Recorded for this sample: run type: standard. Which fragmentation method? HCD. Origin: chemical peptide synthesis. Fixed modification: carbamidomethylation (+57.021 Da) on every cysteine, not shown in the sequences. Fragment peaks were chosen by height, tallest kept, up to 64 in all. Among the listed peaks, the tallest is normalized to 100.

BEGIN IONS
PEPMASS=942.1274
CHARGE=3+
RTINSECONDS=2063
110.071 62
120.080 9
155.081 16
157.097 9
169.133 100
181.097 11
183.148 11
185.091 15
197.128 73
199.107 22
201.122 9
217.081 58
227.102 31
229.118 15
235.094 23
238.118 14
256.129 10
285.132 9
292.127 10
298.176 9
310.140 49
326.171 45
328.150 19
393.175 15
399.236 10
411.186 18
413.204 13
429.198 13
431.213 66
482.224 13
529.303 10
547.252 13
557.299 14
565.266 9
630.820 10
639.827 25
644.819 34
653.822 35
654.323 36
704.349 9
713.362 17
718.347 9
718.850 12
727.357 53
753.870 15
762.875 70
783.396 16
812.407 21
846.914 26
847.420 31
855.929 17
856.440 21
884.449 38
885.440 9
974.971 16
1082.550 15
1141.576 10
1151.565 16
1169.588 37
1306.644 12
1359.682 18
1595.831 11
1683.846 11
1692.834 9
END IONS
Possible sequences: {"ELRGTPETPTSHFAVSPGTPETTPVES": "secure"}
Modified residues: none
Calculated mass: 2823.3563 Da
Cleavages seen: 13 of 26
Neutral mass: 2823.360 Da
Peaks accounted for: 110.071 -> imm. H, 120.080 -> imm. F, 155.081 -> int. PG, 157.097 -> int. SP-28, 169.133 -> int. PV-28, 181.097 -> int. TP-18, 185.091 -> int. SP, 197.128 -> int. PV, 199.107 -> int. TP, 201.122 -> int. VE-28, 217.081 -> y2-18, 227.102 -> int. PE, 229.118 -> int. VE, 235.094 -> y2, 238.118 -> int. GTP-18, 256.129 -> int. GTP, 298.176 -> int. TPV, 310.140 -> int. TPE-18, 326.171 -> int. PVE, 328.150 -> int. TPE, 399.236 -> b3, 413.204 -> y4-18, 429.198 -> int. TPET, 431.213 -> y4, 482.224 -> int. PGTPE, 557.299 -> b5, 644.819 -> b12-18^2+, 653.822 -> b12^2+, 654.323 -> b12^2+ isotope, 718.347 -> b13-18^2+, 718.850 -> b13-17^2+, 727.357 -> b13^2+, 753.870 -> b14-18^2+, 762.875 -> b14^2+, 783.396 -> b7, 812.407 -> b15^2+, 846.914 -> b16-18^2+, 847.420 -> b16-17^2+, 855.929 -> b16^2+, 884.449 -> b8, 974.971 -> b19-17^2+, 1082.550 -> b10, 1151.565 -> b11-18, 1169.588 -> b11, 1306.644 -> b12, 1692.834 -> b16-18